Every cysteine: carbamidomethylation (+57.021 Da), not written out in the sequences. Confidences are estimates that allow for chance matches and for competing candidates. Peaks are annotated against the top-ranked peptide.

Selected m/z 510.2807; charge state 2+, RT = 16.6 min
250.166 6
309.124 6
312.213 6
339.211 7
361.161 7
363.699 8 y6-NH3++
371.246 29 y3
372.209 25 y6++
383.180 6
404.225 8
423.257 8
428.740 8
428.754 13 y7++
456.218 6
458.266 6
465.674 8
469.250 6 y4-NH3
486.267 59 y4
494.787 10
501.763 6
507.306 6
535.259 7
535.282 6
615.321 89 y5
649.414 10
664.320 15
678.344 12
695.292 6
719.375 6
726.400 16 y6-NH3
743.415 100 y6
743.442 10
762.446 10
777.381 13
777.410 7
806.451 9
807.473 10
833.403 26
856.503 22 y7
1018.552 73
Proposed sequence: YLKEDVPR
Match confidence: almost certain, 99%
Mods: none | Monoisotopic mass: 1018.5447 Da | Precursor error: +2.1 ppm | Bonds covered: 5 of 7 | Neutral mass: 1018.547 Da

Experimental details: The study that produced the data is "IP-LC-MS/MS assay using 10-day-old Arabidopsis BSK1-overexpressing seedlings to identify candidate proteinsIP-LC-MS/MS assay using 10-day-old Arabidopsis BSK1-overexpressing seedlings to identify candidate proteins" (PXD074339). The sample was prepared from Arabidopsis thaliana. Seedling proteins extracted in sucrose/Tris buffer, anti-GFP magnetic bead immunoprecipitation, DTT reduction, iodoacetamide alkylation, trypsin digestion; Easy-nLC 1200 coupled to timsTOF Pro LC-MS/MS. Sample conditions: material: seedlings; time: 10 days; extract: anti-GFP immunoprecipitation. Enzyme used for proteolysis: trypsin. Acquisition: CID on timsTOF Pro.